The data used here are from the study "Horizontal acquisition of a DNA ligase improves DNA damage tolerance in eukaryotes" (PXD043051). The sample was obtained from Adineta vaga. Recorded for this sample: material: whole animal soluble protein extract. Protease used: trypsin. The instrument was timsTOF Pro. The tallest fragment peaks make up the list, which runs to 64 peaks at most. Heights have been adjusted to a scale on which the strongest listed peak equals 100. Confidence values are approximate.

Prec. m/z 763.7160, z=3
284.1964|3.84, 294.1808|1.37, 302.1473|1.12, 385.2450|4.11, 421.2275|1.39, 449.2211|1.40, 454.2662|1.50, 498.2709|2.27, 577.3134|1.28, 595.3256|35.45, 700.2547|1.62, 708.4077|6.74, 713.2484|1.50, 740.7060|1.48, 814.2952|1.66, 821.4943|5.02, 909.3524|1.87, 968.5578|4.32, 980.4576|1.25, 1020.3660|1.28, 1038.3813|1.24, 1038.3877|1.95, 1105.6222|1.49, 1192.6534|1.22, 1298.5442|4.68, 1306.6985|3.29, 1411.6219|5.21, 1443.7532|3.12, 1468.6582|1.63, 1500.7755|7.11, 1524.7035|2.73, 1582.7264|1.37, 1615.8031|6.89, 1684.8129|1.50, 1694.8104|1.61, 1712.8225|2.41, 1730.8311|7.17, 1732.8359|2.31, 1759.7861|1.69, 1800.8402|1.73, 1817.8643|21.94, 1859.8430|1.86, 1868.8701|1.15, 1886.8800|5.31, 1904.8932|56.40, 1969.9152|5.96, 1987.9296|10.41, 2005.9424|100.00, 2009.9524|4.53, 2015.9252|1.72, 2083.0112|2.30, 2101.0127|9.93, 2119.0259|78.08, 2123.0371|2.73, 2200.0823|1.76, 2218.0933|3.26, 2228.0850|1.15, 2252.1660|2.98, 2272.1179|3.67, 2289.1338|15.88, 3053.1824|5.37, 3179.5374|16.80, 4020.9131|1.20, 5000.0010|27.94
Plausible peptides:
- AVVTSSDDAHNSHFLLPGFFK (confidence 0.99)
Modified residues: none
Molecular formula: C105H153N27O31
Calculated mass: 2288.1226 Da
Bond coverage: 12 of 20
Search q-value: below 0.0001
Observed mass: 2288.126 Da
Annotated peaks: 2119.03 [y19]; 595.33 [y5]; 2289.13 [parent]; 2101.01 [y19-H2O]; 708.41 [y6]; 821.49 [y7]; 968.56 [y8]; 1306.70 [y11]; 2218.09 [y20]; 1443.75 [y12]; 498.27 [y4]; 2200.08 [y20-H2O]; 1468.66 [b14]; 1694.81 [b16]; 1105.62 [y9]; 449.22 [int(PGFF)]; 294.18 [y2]; 1192.65 [y10]; 302.15 [int(PGF)]